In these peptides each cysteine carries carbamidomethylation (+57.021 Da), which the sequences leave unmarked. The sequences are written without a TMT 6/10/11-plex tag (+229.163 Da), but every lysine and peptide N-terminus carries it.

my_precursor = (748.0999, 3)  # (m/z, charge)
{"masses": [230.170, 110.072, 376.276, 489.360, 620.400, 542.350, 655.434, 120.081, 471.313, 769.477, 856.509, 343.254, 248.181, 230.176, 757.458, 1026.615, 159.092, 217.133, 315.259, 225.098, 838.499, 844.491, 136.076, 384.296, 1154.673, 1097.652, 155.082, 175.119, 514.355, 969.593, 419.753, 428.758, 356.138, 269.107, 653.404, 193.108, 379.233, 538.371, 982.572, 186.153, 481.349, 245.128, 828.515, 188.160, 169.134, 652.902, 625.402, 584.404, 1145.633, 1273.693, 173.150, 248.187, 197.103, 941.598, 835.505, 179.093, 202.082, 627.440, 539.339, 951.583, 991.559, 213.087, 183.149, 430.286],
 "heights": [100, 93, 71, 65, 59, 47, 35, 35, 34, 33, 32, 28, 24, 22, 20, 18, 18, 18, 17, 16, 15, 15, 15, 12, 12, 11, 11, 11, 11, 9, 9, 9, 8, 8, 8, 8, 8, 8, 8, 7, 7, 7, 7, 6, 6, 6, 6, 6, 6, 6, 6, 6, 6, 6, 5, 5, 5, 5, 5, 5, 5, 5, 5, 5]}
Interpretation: IQALNSLGAGPFSHMIK
Conf.: 0.99
Molecular formula: C96[13C]8H170N24[15N]2O26S
Monoisotopic mass: 2241.2709 Da
Mass error: +3.1 ppm
Intensity explained: 79%
Cleavages seen: 16 of 16
Source protein: Fibronectin type-III domain-containing protein 3A (FNDC3A, Q9Y2H6)
Protein's organism: Homo sapiens
Precursor neutral mass: 2241.278 Da
Order not fixed by the main ion series: none
Peak identities:
* 110.072 = imm H
* 120.081 = imm F
* 155.082 = int GP
* 197.103 = int SH-CO
* 202.082 = int NS
* 217.133 = int PF-CO
* 225.098 = int SH
* 230.170 = intact tag
* 245.128 = int PF
* 269.107 = int HM
* 315.259 = a(1)
* 343.254 = b(1)
* 356.138 = int SHM
* 376.276 = y(1)
* 379.233 = y(4)²⁺
* 471.313 = b(2)
* 489.360 = y(2)
* 514.355 = a(3)
* 542.350 = b(3)
* 620.400 = y(3)
* 627.440 = a(4)
* 655.434 = b(4)
* 757.458 = y(4)
* 769.477 = b(5)
* 828.515 = a(6)
* 838.499 = b(6)-H2O
* 844.491 = y(5)
* 856.509 = b(6)
* 941.598 = a(7)
* 951.583 = b(7)-H2O
* 969.593 = b(7)
* 991.559 = y(6)
* 1026.615 = b(8)
* 1097.652 = b(9)
* 1145.633 = y(8)
* 1154.673 = b(10)
* 1273.693 = y(10)

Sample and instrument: The sample derives from Homo sapiens. Recorded for this sample: run type: fraction series; material: cells; fraction: 8. Proteins were subjected to digestion with trypsin. Acquisition: HCD on Q Exactive HF.